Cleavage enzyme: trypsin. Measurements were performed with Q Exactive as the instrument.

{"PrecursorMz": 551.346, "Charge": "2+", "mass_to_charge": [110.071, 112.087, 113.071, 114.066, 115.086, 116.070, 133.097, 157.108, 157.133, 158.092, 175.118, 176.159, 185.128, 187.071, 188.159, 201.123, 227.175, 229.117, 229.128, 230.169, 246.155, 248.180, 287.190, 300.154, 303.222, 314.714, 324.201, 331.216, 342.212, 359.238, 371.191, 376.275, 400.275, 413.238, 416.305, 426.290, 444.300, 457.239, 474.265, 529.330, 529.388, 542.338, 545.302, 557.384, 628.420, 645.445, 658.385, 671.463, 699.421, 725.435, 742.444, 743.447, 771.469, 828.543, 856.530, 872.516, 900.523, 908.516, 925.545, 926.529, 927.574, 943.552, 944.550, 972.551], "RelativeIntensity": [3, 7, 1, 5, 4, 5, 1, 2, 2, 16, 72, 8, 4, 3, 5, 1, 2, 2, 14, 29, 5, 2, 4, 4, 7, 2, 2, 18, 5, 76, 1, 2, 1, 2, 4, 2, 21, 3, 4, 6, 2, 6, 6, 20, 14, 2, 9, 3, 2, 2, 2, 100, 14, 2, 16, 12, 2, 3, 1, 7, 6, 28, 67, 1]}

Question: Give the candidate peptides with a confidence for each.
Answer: (tmt)-TLLADLAR
Confidence in the match: near certain

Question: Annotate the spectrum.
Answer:
ion	m/z
b5	743.447
y3	359.238
y1	175.118
tag ion	230.169
b2	444.300
b3	557.384
b1	331.216
b6	856.530
y1-NH3	158.092
y7	771.469
b4	628.420
y2-NH3	229.128
y6	658.385
imm R-NH3	112.087
a1	303.222
b7	927.574
prec-H2O^2	542.338
y5	545.302
y2	246.155
y3-NH3	342.212
int LAD	300.154
int LA	185.128
y4	474.265
a2	416.305
y4-NH3	457.239
int AD	187.071
y1-H2O	157.108
int LLAD	413.238
a3	529.388
b2-H2O	426.290
int DL	229.117
int LA-CO	157.133
int LL	227.175
b5-H2O	725.435
int DL-CO	201.123
int ADLA	371.191

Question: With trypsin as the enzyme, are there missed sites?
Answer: No, none.

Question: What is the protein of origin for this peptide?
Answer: Dynactin subunit 1 (NEMVEDRAFT_v1g81224, A7RGS4), residues 967 to 974.

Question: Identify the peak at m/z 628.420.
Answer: The ion at m/z 628.420 is b4, corresponding to the first 4 residues (TLLA), charge 1+.

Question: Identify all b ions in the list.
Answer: b1, b2, b3, b4, b5, b6 and b7.